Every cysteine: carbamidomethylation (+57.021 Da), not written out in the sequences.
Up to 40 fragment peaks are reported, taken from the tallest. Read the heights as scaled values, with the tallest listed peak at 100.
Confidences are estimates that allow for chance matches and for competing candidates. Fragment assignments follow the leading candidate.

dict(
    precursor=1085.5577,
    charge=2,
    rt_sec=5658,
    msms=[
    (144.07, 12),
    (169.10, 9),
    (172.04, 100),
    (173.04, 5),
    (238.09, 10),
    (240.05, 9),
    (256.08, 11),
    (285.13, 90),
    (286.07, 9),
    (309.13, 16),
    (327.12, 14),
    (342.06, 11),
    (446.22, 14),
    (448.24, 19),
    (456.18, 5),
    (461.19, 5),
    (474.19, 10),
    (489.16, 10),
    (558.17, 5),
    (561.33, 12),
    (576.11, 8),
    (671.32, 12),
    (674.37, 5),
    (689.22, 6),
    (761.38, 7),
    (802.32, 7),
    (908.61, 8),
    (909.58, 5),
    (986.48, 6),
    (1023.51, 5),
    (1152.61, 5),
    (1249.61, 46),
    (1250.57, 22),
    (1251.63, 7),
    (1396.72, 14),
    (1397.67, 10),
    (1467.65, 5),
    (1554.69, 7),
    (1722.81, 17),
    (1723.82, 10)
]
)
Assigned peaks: 561.33 [y5], 674.37 [y6 +I], 761.38 [y7 +S], 908.61 [y8 +F], 1023.51 [y9 +D], 1152.61 [y10 +E], 1249.61 [y11 +P], 1396.72 [y12 +F], 1467.65 [y13 +A], 1554.69 [y14 +S], 172.04 [b1 +[Carbamyl]-Q], 285.13 [b2 +L], 144.07 [a1], 448.24 [y4 or b3], 1722.81 [b15 or y16], 909.58 [y8 isotope], 1250.57 [y11 isotope], 1397.67 [y12 isotope]
Call: [Carbamyl]-QLYPASAFPEDFSILTTVK
Confidence: 0.90
Chemical formula: C101H152N22O31; Monoisotopic mass: 2169.0994 Da; Precursor mass error: +0.7 ppm; Explained intensity: 66%

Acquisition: The protease here was trypsin. The technique used to fragment the peptides was HCD. MS2 resolution: low (0.5 m/z tolerance).